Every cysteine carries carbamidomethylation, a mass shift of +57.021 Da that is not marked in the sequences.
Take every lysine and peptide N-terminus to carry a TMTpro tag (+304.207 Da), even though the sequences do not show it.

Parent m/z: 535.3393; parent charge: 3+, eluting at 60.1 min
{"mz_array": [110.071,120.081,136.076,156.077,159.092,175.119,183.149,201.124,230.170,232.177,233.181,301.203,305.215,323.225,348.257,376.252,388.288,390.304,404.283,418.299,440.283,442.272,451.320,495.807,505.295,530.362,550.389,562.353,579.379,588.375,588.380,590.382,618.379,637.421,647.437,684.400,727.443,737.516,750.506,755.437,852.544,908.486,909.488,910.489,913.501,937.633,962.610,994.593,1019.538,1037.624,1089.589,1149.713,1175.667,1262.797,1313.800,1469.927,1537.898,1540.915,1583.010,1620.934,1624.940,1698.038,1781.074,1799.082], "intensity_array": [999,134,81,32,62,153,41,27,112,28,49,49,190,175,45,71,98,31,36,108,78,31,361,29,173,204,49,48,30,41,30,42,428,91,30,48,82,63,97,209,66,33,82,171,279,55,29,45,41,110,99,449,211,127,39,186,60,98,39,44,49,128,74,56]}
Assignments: 110.071 is immonium H; 618.379 is b3; 451.320 is y1; 755.437 is b4; 305.215 is tag ion; 505.295 is b2; 750.506 is y4; 637.421 is y3; 727.443 is a4; 376.252 is b1; 550.389 is y2; 348.257 is a1; 590.382 is a3
Candidate peptides:
#1 AELHVLSVK | almost certain, 99%
Calculated mass: 1602.9954 Da
Backbone bonds with an ion: 8 of 8
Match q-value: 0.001
Species: Rattus norvegicus
Order not fixed by the main ion series: none

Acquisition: Sample species: Rattus norvegicus. Recorded for this sample: material: hippocampus; time: young adult (8 weeks old at start); tmt mix: ethanol gavage and water gavage rats; fraction: 10. The protease here was trypsin. Source instrument: Q Exactive HF.